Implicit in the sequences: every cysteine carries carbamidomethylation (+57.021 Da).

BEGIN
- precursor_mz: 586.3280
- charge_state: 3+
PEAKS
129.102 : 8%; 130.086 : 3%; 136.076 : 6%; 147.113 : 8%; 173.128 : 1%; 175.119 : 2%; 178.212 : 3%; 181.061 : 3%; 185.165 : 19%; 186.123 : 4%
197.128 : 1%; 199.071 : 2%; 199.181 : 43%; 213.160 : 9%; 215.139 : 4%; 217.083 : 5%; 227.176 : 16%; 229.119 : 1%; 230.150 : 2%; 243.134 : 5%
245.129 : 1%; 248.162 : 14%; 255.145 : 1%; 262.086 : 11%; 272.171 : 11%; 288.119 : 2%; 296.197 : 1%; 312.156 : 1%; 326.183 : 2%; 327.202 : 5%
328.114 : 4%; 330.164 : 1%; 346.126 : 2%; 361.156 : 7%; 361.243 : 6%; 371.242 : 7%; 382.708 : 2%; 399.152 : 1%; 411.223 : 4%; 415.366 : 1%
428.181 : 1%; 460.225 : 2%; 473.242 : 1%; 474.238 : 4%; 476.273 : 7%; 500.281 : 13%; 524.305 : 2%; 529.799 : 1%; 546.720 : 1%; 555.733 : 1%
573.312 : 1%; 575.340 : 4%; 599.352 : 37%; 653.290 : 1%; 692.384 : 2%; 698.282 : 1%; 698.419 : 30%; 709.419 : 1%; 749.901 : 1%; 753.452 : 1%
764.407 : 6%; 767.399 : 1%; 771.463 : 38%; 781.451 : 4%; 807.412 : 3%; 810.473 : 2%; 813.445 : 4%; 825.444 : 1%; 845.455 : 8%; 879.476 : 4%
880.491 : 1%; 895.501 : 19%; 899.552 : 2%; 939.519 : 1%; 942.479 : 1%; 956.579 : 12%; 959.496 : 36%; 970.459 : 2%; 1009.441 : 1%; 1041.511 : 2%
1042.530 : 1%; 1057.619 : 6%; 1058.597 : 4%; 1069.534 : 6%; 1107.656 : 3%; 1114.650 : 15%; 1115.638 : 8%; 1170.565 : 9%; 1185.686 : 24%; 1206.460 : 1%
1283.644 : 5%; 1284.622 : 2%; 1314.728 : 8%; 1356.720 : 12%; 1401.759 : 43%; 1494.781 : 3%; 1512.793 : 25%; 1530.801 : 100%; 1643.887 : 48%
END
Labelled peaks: 147.113 = y1 +K | 248.162 = y2 +T | 361.243 = y3 +I | 476.273 = y4 +D | 575.340 = y5 +V | 771.463 = y7 +PV | 899.552 = y8 +K | 956.579 = y9 +G | 1057.619 = y10 +T | 1114.650 = y11 +G | 1185.686 = y12 +A | 1314.728 = y13 +E | 1401.759 = y14 +S | 1530.801 = y15 +E | 1643.887 = y16 +L | 227.176 = b2 +IL | 129.102 = y1-H2O | 130.086 = y1-NH3 | 230.150 = y2-H2O | 753.452 = y7-H2O | 692.384 = y14-H2O++ | 1512.793 = y15-H2O | 813.445 = y16-H2O++ | 199.181 = a2 | 186.123 = int GK | 197.128 = int PV | 199.071 = int ES-H2O | 215.139 = int IT | 217.083 = int ES | 229.119 = int DI | 243.134 = int LE | 288.119 = int SEA | 296.197 = int PVV | 312.156 = int LES-H2O | 328.114 = int ESE-H2O | 330.164 = int LES | 346.126 = int ESE | 411.223 = int PVVD | 524.305 = int PVVDI
Candidate: ILESEAGTGKPVVDITK [high, 99%]
Chemical formula: C77H133N19O27
Error: +0.2 ppm
Share of listed intensity explained: 59%
Measured neutral mass: 1755.962 Da
Order not fixed by the main ion series: P11-V12

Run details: Organisms in this study: Spodoptera frugiperda and Trichoplusia ni. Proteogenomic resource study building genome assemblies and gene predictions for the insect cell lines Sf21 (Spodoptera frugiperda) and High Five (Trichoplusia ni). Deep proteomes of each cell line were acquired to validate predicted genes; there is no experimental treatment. Conditions of this sample: strain: High Five; material: cells; extract: tryptic peptides, high pH reversed-phase prefractionated; method: MaxQuant Andromeda peak list, HCD FTMS. Protease for the digest: trypsin. Fragment m/z values are singly charged equivalents where a charge could be assigned, and as recorded otherwise.